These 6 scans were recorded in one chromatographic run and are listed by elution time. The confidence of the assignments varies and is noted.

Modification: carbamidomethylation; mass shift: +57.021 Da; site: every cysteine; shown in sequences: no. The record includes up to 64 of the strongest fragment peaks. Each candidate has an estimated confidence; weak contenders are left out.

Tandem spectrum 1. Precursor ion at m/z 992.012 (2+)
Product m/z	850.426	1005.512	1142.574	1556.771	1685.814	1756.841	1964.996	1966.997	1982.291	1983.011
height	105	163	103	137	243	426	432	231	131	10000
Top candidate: IIAETGAGQHGVATATVCAR, 0.90
PTMs: only the fixed ones
Theoretical neutral mass: 1982.0004 Da
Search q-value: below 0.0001
Protein: Tryptophan synthase beta chain (trpB, P12290)
Annotated peaks:
- 1005.512: y10
- 1142.574: y11
- 1556.771: y16
- 1685.814: y17
- 1756.841: y18
- 1983.011: precursor

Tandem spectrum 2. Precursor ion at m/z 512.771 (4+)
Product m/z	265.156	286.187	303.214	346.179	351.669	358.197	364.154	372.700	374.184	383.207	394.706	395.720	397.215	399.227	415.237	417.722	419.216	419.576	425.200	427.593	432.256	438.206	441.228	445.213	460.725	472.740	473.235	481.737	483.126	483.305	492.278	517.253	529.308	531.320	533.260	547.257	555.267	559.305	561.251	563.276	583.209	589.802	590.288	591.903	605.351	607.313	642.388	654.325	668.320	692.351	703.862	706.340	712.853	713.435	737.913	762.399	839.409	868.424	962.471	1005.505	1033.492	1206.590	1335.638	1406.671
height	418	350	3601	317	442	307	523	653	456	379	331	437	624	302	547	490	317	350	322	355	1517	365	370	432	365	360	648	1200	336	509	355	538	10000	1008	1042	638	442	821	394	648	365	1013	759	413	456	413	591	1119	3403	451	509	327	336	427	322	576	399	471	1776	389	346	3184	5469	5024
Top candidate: TKWLIINSPSNPSGGAYSR, 0.40
Annotated peaks:
- 265.156: b4++
- 529.308: b4
- 642.388: b5
- 1406.671: y14

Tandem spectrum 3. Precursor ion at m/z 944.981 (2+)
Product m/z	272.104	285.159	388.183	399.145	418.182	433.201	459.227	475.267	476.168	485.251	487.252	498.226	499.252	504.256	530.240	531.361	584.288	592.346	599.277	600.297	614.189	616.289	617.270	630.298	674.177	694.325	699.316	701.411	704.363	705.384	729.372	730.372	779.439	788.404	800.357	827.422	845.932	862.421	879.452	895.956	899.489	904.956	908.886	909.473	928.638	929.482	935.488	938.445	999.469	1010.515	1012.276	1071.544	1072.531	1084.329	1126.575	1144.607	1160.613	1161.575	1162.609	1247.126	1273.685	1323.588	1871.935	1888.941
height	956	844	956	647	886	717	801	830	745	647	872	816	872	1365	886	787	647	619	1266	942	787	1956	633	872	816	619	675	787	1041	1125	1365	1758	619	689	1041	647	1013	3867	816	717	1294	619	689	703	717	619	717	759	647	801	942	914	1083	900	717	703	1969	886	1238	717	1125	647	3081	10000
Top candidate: VTTNAEIAQVGTISANGDK, 0.90
PTMs: none
Theoretical neutral mass: 1887.9538 Da
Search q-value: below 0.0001
Protein: Chaperonin GroEL (groEL, B8H163)
Annotated peaks:
- 388.183: internal TTNA
- 433.201: y4
- 487.252: b5
- 599.277: b6-NH3
- 616.289: b6
- 704.363: y7
- 729.372: b7
- 862.421: y9
- 1010.515: b10-NH3
- 1071.544: y11-H2O
- 1072.531: y11-NH3
- 1160.613: y12
- 1273.685: y13

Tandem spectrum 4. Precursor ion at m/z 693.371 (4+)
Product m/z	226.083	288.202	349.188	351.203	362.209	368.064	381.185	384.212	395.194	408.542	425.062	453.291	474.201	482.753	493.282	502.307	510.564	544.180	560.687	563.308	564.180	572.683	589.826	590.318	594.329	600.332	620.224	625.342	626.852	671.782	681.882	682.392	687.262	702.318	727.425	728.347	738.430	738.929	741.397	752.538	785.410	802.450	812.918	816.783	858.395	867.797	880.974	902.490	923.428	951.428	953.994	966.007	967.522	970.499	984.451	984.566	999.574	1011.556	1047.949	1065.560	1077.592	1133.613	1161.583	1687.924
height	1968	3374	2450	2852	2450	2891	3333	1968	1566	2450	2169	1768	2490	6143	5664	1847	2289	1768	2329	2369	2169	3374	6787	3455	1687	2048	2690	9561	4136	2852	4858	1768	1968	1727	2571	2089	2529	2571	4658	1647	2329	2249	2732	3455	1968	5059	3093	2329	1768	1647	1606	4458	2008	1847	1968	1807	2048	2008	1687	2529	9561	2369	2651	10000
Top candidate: GGPPALTFVENPDILATLSASGPHRPR, 0.90
PTMs: none
Theoretical neutral mass: 2769.4562 Da
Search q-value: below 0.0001
Protein: Coenzyme A biosynthesis bifunctional protein CoaBC (coaBC, A0A0H3CEG5)
Annotated peaks:
- 362.209: internal LTF
- 482.753: y9++
- 493.282: b6
- 563.308: y16+++
- 589.826: y11++
- 594.329: b7
- 625.342: y12++
- 681.882: y13++
- 738.430: y14++
- 738.929: y14++ isotope
- 741.397: b8
- 966.007: y18++
- 1077.592: y10
- 1687.924: y16

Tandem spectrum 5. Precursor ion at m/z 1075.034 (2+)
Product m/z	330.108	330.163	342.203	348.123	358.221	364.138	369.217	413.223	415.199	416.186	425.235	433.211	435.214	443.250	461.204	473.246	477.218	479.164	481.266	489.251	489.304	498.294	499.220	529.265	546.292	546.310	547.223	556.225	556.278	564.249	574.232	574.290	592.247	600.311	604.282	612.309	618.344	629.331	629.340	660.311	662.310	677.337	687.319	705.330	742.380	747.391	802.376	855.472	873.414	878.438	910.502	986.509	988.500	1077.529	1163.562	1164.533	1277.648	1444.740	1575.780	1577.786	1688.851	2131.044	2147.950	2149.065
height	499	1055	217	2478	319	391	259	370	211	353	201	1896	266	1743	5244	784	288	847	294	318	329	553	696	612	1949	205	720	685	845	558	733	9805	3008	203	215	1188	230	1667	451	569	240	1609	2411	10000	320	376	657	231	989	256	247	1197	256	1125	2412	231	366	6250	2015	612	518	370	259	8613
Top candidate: MTDILMPALSPTMEEGTLAK, 0.99
PTMs: none
Theoretical neutral mass: 2148.0517 Da
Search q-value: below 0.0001
Protein: Pyruvate dehydrogenase E1 component subunit beta (CCNA_01800, A0A0H3C950)
Annotated peaks:
- 330.108: b3-H2O
- 330.163: internal TDI
- 342.203: internal DIL
- 348.123: b3
- 413.223: internal LMPA
- 433.211: a4
- 443.250: internal TDIL
- 461.204: b4
- 473.246: internal DILM
- 489.304: y5
- 546.292: a5
- 556.278: b5-H2O
- 574.290: b5
- 618.344: y6
- 677.337: a6
- 687.319: b6-H2O
- 705.330: b6
- 747.391: y7
- 802.376: b7
- 873.414: b8
- 878.438: y8
- 986.509: b9
- 1163.562: y11
- 1444.740: y14
- 1575.780: y15
- 1688.851: y16
- 2149.065: precursor

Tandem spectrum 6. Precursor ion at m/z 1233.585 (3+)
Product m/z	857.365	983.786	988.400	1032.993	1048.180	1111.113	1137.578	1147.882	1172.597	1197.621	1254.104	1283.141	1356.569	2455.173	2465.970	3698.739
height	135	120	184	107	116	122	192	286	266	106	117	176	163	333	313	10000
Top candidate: EEGAGDQGIMFGYASTETPELMPATLQYSHNILK, 0.60
Annotated peaks:
- 857.365: b9
- 988.400: b10
- 1172.597: y21++
- 1254.104: y22++
- 3698.739: precursor

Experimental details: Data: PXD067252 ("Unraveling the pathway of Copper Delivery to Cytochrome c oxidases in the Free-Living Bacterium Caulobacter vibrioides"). The material is from Caulobacter vibrioides NA1000. Conditions of this sample: strain: NA1000; material: whole cells. enzyme=trypsin. Instrument | timsTOF Pro.